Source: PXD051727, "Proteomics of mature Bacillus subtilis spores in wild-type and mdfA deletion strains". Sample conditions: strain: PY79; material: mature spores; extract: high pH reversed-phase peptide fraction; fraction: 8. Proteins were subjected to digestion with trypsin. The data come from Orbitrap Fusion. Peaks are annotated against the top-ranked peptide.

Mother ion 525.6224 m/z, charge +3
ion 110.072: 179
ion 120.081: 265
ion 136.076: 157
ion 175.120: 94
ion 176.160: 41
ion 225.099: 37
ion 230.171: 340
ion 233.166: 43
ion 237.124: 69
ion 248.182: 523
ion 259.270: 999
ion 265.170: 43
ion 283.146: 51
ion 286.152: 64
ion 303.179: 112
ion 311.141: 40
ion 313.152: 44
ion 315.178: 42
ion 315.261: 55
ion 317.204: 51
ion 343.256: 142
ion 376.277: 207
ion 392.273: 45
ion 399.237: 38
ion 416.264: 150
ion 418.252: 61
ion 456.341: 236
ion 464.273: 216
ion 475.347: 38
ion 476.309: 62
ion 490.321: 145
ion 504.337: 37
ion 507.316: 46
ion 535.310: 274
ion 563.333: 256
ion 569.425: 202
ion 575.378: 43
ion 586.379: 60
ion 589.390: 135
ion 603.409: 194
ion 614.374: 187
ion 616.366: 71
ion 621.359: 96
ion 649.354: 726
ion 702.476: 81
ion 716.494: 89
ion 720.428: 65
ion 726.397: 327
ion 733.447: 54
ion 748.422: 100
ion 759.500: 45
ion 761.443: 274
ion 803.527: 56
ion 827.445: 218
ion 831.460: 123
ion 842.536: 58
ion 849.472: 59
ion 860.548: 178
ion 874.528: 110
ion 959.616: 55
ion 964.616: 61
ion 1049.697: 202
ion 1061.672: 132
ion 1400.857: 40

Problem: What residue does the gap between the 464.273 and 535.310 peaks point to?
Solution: The residue matching the gap of 71.037 is alanine (A), residue mass 71.037.

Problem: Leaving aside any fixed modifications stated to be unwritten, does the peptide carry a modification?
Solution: Yes, the peptide carries a TMT 6/10/11-plex tag on the N-terminus.

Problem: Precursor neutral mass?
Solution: 1573.845 Da, which is the difference m/z − 1.00728 multiplied by 3.

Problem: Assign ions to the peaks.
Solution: 120.08 (F immonium), 136.08 (Y immonium), 175.12 (y1), 230.17 (intact tag), 286.15 (y3-NH3), 303.18 (y3), 317.20 (b1), 399.24 (y4-NH3), 416.26 (y4), 464.27 (b2), 507.32 (a3), 535.31 (b3), 563.33 (y5), 621.36 (a4), 649.35 (b4), 720.43 (a5), 726.40 (y6), 748.42 (b5), 827.45 (y7), 831.46 (b6-H2O), 849.47 (b6)

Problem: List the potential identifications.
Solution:
  [TMT6plex]-SFANVTYFIGAR [confident, 99%]

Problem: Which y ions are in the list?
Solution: y1, y3, y4, y5, y6 and y7.

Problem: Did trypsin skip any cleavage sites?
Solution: The peptide contains none.